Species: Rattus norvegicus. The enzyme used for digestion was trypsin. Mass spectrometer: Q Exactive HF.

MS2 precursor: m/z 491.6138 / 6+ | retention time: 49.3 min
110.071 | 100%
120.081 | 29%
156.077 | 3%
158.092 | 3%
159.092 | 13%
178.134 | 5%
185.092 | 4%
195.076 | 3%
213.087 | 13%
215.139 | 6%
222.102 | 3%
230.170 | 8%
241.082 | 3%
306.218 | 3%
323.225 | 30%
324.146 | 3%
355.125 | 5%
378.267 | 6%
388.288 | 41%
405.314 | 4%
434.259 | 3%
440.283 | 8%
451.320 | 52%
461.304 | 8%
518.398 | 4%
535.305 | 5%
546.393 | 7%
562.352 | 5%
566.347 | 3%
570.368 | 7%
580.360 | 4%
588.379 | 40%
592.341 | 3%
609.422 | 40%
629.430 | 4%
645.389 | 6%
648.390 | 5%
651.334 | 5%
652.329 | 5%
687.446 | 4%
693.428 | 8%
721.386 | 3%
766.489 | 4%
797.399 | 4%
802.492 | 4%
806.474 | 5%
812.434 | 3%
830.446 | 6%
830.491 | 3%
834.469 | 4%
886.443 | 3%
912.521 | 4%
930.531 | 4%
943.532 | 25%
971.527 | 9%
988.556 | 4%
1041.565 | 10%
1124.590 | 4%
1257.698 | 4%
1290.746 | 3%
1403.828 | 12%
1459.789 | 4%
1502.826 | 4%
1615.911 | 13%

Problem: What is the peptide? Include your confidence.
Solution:
#1 [TMTpro]-IETWHK[TMTpro]PDLGTQENVHK[TMTpro]	0.99

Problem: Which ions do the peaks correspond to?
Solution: 110.071 -> immonium H, 451.320 -> y1, 588.379 -> y2, 943.532 -> a5, 213.087 -> internal-PD, 1615.911 -> b8, 159.092 -> immonium W, 1403.828 -> b6, 1041.565 -> y6-NH3, 971.527 -> b5, 570.368 -> y2-H2O, 645.389 -> internal-K[TMTpro]PD, 648.390 -> b3, 806.474 -> a4, 930.531 -> y5, 687.446 -> y3, 185.092 -> internal-PD-CO, 912.521 -> y5-H2O, 834.469 -> b4, 324.146 -> internal-WH

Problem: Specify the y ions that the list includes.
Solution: y1, y2, y3 and y5.

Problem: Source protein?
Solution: Phosphatidylinositol transfer protein alpha isoform (Pitpna, P16446), residues 112 to 128.

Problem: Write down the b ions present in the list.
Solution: b3, b4, b5, b6 and b8.